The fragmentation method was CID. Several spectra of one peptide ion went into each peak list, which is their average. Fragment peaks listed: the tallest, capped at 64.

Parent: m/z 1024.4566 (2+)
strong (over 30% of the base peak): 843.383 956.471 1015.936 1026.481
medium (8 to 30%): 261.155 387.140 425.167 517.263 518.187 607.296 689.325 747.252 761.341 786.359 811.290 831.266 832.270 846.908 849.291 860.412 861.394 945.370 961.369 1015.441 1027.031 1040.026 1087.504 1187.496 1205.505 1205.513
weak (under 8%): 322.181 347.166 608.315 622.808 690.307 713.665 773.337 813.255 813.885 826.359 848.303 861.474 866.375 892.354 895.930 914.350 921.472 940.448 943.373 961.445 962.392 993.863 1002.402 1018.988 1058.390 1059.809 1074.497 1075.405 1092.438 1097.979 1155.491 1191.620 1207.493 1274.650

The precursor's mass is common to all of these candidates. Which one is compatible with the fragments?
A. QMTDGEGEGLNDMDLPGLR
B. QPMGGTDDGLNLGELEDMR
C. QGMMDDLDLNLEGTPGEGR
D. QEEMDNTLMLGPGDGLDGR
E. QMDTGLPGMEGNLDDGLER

Answer: D

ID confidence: near certain, 99%
Assignments: 347.166: y3 | 387.140: b3 | 517.263: y5 | 518.187: b4 | 689.325: y7 | 747.252: b6 | 786.359: y8 | 826.359: y9-NH3 | 831.266: b7-NH3 | 843.383: y9 | 848.303: b7 | 895.930: y17²⁺ | 943.373: b8-H2O | 956.471: y10 | 961.369: b8 | 1015.441: prec-H2O²⁺ | 1015.936: prec-NH3²⁺ | 1075.405: b9-NH3 | 1087.504: y11 | 1092.438: b9 | 1187.496: b10-H2O | 1205.513: b10